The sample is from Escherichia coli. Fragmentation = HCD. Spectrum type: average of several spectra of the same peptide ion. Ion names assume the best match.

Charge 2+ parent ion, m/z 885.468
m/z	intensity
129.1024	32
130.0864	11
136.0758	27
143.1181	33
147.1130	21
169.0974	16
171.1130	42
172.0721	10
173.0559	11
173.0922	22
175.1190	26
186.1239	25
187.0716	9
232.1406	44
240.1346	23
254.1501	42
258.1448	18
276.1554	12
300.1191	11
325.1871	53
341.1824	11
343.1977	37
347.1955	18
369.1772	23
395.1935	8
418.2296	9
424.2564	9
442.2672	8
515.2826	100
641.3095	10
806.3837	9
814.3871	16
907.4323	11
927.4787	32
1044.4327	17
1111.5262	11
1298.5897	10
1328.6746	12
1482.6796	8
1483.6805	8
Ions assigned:
y5 515.28
b4-H2O 325.19
b3-H2O 254.15
b2 171.11
b4 343.20
a2 143.12
y9 927.48
y1-H2O 129.10
GK internal 186.12
PAAE internal 369.18
PAA internal 240.13
TA internal 173.09
y1 147.11
y3 347.20
y2-H2O 258.14
PA internal 169.10
y13 1328.67
y2 276.16
PDS internal 300.12
KPD internal 341.18
y1-NH3 130.09
b5-H2O 424.26
y4 418.23
EG internal 187.07
b5 442.27
Leading candidate: AVTAVSEGKPDSIPAAEK (99%)
Mods: none; Monoisotopic mass: 1768.9207 Da; Share of listed intensity explained: 73%; Taxon: Escherichia coli; Order not shown by the fragments: A1-V2, T3-A4, S6-K9, P10-I13